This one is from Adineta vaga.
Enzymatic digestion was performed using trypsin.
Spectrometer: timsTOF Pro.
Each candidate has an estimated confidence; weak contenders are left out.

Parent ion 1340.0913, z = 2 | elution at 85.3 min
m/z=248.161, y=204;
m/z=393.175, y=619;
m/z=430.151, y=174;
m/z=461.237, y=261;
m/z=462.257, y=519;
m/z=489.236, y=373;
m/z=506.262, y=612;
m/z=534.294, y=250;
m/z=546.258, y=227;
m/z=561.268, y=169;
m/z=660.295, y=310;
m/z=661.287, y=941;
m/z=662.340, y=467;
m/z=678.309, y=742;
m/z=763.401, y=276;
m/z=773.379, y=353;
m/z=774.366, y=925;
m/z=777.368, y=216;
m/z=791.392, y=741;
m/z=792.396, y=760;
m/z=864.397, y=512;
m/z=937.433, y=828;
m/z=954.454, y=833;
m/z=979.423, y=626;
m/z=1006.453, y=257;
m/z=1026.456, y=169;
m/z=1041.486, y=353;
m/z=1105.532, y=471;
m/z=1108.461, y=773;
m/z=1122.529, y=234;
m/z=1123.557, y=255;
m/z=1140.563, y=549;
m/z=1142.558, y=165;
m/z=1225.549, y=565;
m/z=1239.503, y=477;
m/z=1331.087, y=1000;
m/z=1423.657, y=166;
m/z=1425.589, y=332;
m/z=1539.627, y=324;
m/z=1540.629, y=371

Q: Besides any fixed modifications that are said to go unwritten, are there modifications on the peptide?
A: None.

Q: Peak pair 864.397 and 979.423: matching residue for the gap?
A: Gap of 115.026 observed, consistent with residue mass 115.027 for aspartate (D).

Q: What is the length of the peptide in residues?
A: 23 residues in total.

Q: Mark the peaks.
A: 462.257 (y(4)); 662.340 (y(6)); 777.368 (y(7)); 864.397 (y(8)); 979.423 (y(9)); 1108.461 (y(10)); 1239.503 (y(11)); 1425.589 (y(12)); 1539.627 (y(13)); 1225.549 (y(21)++); 393.175 (b(3)); 506.262 (b(4)); 678.309 (b(6)); 791.392 (b(7)); 954.454 (b(8)); 1041.486 (b(9)); 1140.563 (b(10)); 489.236 (b(4)-NH3); 546.258 (b(5)-NH3); 660.295 (b(6)-H2O); 661.287 (b(6)-NH3); 773.379 (b(7)-H2O); 774.366 (b(7)-NH3); 937.433 (b(8)-NH3); 1122.529 (b(10)-H2O); 1423.657 (b(12)-NH3); 763.401 (a(7)); 1331.087 (parent-H2O++); 792.396 (b(7) 13C); 1540.629 (y(13) 13C)

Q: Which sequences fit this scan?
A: QTYLGDLYSVNWMEDSDAEDISK - 0.99